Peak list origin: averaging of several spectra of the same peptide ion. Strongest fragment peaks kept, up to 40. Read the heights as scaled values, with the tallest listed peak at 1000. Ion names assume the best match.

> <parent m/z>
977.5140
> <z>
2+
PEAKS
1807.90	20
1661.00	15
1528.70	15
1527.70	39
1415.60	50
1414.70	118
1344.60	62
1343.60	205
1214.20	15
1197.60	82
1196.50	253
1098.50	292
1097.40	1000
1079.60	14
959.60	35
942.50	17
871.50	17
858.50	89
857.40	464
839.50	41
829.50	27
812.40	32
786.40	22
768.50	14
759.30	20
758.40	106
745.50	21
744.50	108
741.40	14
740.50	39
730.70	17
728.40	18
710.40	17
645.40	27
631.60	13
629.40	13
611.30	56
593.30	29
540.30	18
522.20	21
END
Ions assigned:
y9: 1097.40
y10: 1196.50
y11: 1343.60
y12: 1414.70
y13: 1527.70
b5: 540.30
b6: 611.30
b7: 758.40
b8: 857.40
b5-H2O: 522.20
b6-H2O: 593.30
b7-H2O: 740.50
b8-H2O: 839.50
a8: 829.50
b7 isotope: 759.30
b8 isotope: 858.50
y9 isotope: 1098.50
y10 isotope: 1197.60
y11 isotope: 1344.60
y12 isotope: 1415.60
y13 isotope: 1528.70
Shortlist:
1) EALLLAFVPEDFDSLFK (0.99)
Elemental formula: C94H140N18O27; Theoretical neutral mass: 1953.0135 Da; Bonds covered: 5 of 16; Protein match: Uncharacterized protein C1565.05 (SPAC1565.05, Q9P3A9)

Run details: This sample is of Schizosaccharomyces pombe origin. Fragmentation used: CID. Fragment tolerance: 0.5 m/z.